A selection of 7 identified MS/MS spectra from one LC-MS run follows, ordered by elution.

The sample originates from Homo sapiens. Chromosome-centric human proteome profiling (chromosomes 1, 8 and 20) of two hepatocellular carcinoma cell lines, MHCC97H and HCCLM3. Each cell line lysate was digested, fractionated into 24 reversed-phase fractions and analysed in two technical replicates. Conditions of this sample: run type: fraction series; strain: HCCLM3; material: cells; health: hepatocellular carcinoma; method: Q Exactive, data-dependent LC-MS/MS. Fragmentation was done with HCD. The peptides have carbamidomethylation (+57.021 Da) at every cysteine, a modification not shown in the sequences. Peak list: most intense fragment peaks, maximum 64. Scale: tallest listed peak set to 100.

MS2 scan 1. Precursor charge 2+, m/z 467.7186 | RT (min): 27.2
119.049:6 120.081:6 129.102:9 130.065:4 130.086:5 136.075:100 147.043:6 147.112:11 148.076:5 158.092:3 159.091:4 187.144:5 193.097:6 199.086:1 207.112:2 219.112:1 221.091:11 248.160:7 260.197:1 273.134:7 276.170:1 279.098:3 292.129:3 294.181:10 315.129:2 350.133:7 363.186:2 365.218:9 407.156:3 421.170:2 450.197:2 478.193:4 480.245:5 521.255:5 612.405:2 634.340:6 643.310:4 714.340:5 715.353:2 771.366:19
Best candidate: YGAYDAFK
Probability correct: 99%
Close rivals: none in contention
Matched intensity: 74%
Bond coverage: 7 of 7
Taxon: Homo sapiens
Stretches of unproven order: none
Labelled peaks:
- immonium F, 120.08
- y1-H2O, 129.10
- y1-NH3, 130.09
- immonium Y, 136.08
- y1, 147.11
- a2, 193.10
- internal-AF, 219.11
- b2, 221.09
- y2-H2O, 276.17
- internal-YD, 279.10
- b3, 292.13
- y2, 294.18
- internal-AYD, 350.13
- y3, 365.22
- internal-GAYD, 407.16
- internal-AYDA, 421.17
- y4, 480.25
- y5, 643.31
- y6, 714.34
- y7, 771.37

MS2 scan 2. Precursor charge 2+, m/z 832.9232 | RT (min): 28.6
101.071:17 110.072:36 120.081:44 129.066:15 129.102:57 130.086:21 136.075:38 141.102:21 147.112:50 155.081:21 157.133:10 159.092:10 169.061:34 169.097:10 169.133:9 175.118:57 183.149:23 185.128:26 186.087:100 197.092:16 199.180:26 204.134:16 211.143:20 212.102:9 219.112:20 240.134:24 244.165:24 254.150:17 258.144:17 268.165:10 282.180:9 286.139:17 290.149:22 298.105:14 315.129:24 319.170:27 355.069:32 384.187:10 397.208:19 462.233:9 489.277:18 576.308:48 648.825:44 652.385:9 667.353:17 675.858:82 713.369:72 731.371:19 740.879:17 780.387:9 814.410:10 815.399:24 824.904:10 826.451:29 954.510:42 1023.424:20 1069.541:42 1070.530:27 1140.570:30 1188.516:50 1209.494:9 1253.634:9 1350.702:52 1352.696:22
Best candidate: GQEPLADQLHSGISGR
Probability correct: 99%
Close rivals: none in contention
Matched intensity: 53%
Bond coverage: 11 of 15
Taxon: Homo sapiens
Stretches of unproven order: G1-Q2, P4-L5, G12-I13, S14-G15
Labelled peaks:
- immonium Q, 101.07
- immonium H, 110.07
- internal-LA-CO, 157.13
- b2-NH3, 169.06
- y1, 175.12
- internal-PL-CO, 183.15
- internal-LA, 185.13
- b2, 186.09
- internal-PL, 211.14
- internal-SGI-H2O, 240.13
- internal-SGI, 258.14
- internal-PLA, 282.18
- b3-NH3, 298.11
- b3, 315.13
- y3, 319.17
- internal-PLAD, 397.21
- y5, 489.28
- y6, 576.31
- y13^2+, 675.86
- y7, 713.37
- y14-H2O^2+, 731.37
- y8, 826.45
- y9, 954.51
- y10, 1069.54
- y11, 1140.57
- y13, 1350.70

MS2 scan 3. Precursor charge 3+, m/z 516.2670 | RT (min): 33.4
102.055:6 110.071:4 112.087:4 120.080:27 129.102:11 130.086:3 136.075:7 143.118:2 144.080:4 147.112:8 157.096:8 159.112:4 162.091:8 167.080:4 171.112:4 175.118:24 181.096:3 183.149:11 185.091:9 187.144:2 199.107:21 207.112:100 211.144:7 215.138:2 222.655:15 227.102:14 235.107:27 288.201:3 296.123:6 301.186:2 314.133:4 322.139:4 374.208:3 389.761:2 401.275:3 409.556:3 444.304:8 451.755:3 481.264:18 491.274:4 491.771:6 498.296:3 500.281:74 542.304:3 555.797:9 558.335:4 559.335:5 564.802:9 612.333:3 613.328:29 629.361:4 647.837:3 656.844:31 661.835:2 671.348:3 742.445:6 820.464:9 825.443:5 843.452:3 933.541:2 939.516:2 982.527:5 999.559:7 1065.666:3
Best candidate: SFSPEPTLEDIRR
Probability correct: 99%
Close rivals: none in contention
Matched intensity: 76%
Bond coverage: 7 of 12
Taxon: Homo sapiens
Stretches of unproven order: S1-F2, T7-D10, I11-R12
Labelled peaks:
- immonium E, 102.06
- immonium R-NH3, 112.09
- immonium F, 120.08
- internal-SP-CO, 157.10
- internal-SP-H2O, 167.08
- internal-PT-CO, 171.11
- y1, 175.12
- internal-PT-H2O, 181.10
- internal-SP, 185.09
- internal-TL-CO, 187.14
- internal-PT, 199.11
- a2, 207.11
- internal-TL, 215.14
- y3^2+, 222.66
- internal-PE, 227.10
- b2, 235.11
- internal-SPE-H2O, 296.12
- internal-SPE, 314.13
- b3, 322.14
- y3, 444.30
- y7^2+, 451.76
- y8-H2O^2+, 491.27
- y8-NH3^2+, 491.77
- y8^2+, 500.28
- y4-NH3, 542.30
- y9-H2O^2+, 555.80
- y9^2+, 564.80
- y10^2+, 613.33
- y11-H2O^2+, 647.84
- y11^2+, 656.84
- y5-NH3, 671.35
- y8-NH3, 982.53
- y8, 999.56

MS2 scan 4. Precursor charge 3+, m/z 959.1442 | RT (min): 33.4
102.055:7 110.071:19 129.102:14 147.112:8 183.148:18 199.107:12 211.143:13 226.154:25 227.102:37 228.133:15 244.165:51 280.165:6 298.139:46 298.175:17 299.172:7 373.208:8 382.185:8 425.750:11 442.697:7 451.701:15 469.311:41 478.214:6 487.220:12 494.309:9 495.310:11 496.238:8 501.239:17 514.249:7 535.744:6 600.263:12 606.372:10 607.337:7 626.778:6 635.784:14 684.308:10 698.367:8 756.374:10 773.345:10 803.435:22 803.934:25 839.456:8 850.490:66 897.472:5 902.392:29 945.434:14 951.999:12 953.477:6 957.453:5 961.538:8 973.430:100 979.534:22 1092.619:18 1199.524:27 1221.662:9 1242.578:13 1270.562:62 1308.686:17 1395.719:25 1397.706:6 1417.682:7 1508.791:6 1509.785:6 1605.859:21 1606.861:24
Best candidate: TRQDGSQEAPEAPLSSELEPFHPKPK
Probability correct: 99%
Close rivals: none in contention
Matched intensity: 88%
Bond coverage: 18 of 25
Taxon: Homo sapiens
Stretches of unproven order: T1-D4, G5-Q7, P20-F21, P23-K24
Labelled peaks:
- immonium E, 102.06
- immonium H, 110.07
- y1-H2O, 129.10
- y1, 147.11
- internal-PL-CO, 183.15
- internal-PE-CO, 199.11
- internal-PL, 211.14
- y2-H2O, 226.15
- internal-PE, 227.10
- y2, 244.17
- internal-PLS-H2O, 280.17
- internal-EAP, 298.14
- internal-PLS, 298.18
- internal-PFH, 382.19
- y7^2+, 425.75
- b8-H2O^2+, 442.70
- b8^2+, 451.70
- y4, 469.31
- b9-H2O^2+, 478.21
- b9^2+, 487.22
- b4, 501.24
- internal-PLSSE, 514.25
- b10^2+, 535.74
- b11^2+, 600.26
- y5, 606.37
- internal-PFHPK, 607.34
- b12-H2O^2+, 626.78
- b12^2+, 635.78
- b13^2+, 684.31
- y12^2+, 698.37
- b7, 773.35
- y14^2+, 803.44
- y14^2+ 13C, 803.93
- y7, 850.49
- b8, 902.39
- a9, 945.43
- y17^2+, 952.00
- b9, 973.43
- y8, 979.53
- y9, 1092.62
- b11, 1199.52
- y10, 1221.66
- b12, 1270.56
- y11, 1308.69
- y12, 1395.72
- y14, 1605.86
- y14 13C, 1606.86

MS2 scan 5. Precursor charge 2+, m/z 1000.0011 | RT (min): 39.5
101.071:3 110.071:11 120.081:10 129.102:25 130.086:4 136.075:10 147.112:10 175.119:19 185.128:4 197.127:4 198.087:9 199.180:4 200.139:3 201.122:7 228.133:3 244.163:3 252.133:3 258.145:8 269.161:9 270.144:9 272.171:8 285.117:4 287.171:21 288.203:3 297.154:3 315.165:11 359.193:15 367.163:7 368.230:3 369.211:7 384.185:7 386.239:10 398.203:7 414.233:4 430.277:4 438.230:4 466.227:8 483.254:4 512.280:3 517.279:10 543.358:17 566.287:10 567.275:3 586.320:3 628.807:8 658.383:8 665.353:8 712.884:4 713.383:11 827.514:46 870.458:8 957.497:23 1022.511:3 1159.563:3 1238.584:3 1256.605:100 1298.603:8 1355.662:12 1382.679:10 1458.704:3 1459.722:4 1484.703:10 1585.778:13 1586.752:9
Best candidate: (ac)-GTGVVTSVPSDSPDDIAALR
Probability correct: 99%
Close rivals: none in contention
Matched intensity: 35%
Bond coverage: 10 of 19
Taxon: Homo sapiens
Stretches of unproven order: G1-S7, S10-D11, P13-D14
Labelled peaks:
- y1, 175.12
- internal-TGV, 258.15
- y2, 288.20
- y4, 430.28
- b5-H2O, 438.23
- y5, 543.36
- y12^2+, 628.81
- y6, 658.38
- y8, 870.46
- y9, 957.50
- y11, 1159.56
- y12-H2O, 1238.58
- y12, 1256.61
- y13, 1355.66

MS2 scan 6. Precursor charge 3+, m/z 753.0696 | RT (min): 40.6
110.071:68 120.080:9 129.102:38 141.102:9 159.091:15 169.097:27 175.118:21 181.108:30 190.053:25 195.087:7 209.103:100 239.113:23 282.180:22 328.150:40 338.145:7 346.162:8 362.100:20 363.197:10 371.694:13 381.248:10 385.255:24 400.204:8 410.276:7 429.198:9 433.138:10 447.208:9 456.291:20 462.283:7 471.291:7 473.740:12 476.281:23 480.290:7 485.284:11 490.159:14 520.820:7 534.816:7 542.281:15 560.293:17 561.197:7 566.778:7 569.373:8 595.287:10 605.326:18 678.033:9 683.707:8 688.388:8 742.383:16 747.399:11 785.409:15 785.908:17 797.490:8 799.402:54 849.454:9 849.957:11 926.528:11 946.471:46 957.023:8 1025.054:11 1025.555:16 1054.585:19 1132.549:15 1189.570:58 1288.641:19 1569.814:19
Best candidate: HAHTIKPALVGWFGHELSTR
Probability correct: 99%
Close rivals: none in contention
Matched intensity: 78%
Bond coverage: 15 of 19
Taxon: Homo sapiens
Stretches of unproven order: H1-A2, P7-L9, S18-T19
Labelled peaks:
- immonium H, 110.07
- immonium F, 120.08
- internal-PA-CO, 141.10
- immonium W, 159.09
- internal-PA, 169.10
- y1, 175.12
- a2, 181.11
- internal-GH, 195.09
- b2, 209.10
- internal-HT, 239.11
- internal-PAL, 282.18
- b3-H2O, 328.15
- b3, 346.16
- y3, 363.20
- y6^2+, 371.69
- internal-PALV, 381.25
- y7^2+, 400.20
- internal-IKPA, 410.28
- b4-H2O, 429.20
- b4, 447.21
- y8^2+, 473.74
- y4, 476.28
- internal-HTIK, 480.29
- b9^2+, 485.28
- b10^2+, 534.82
- b5-H2O, 542.28
- b5, 560.29
- y9^2+, 566.78
- y10^2+, 595.29
- y5, 605.33
- y18^3+, 683.71
- b6, 688.39
- y6, 742.38
- prec-NH3^3+, 747.40
- y14^2+, 785.41
- y14^2+ 13C, 785.91
- y7, 799.40
- y15^2+, 849.45
- y15^2+ 13C, 849.96
- y8, 946.47
- y18^2+, 1025.05
- y18^2+ 13C, 1025.56
- y9, 1132.55
- y10, 1189.57
- y11, 1288.64
- y14, 1569.81

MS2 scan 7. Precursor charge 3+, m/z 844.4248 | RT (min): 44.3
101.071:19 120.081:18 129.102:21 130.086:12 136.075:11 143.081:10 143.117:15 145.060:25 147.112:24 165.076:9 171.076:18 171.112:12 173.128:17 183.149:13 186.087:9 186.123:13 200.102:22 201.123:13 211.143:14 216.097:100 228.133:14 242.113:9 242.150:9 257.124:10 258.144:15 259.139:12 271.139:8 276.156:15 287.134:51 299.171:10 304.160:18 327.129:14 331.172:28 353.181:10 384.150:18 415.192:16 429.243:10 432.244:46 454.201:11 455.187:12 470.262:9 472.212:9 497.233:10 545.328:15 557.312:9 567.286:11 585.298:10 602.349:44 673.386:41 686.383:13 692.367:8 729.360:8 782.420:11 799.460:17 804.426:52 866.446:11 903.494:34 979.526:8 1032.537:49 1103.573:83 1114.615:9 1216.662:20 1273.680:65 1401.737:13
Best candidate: (ac)-EQSSVDRSGAAQGLAEVMAGLGVEK
Probability correct: 90%
Close rivals: none in contention
Matched intensity: 68%
Bond coverage: 13 of 24
Taxon: Homo sapiens
Stretches of unproven order: E1-A11, G22-V23
Labelled peaks:
- immonium Q, 101.07
- y1-H2O, 129.10
- y1-NH3, 130.09
- internal-AA, 143.08
- internal-GL-CO, 143.12
- internal-SG, 145.06
- y1, 147.11
- internal-GL, 171.11
- internal-QG, 186.09
- internal-AQ, 200.10
- internal-QS, 216.10
- internal-GLG, 228.13
- internal-GLA, 242.15
- internal-AQG, 257.12
- y2-H2O, 258.14
- internal-AAQ, 271.14
- y2, 276.16
- internal-SGAA, 287.13
- internal-QGL, 299.17
- y4, 432.24
- y5, 545.33
- y6, 602.35
- y7, 673.39
- y14-H2O^2+, 692.37
- y8, 804.43
- y9, 903.49
- y10, 1032.54
- y11, 1103.57
- y12, 1216.66
- y13, 1273.68
- y14, 1401.74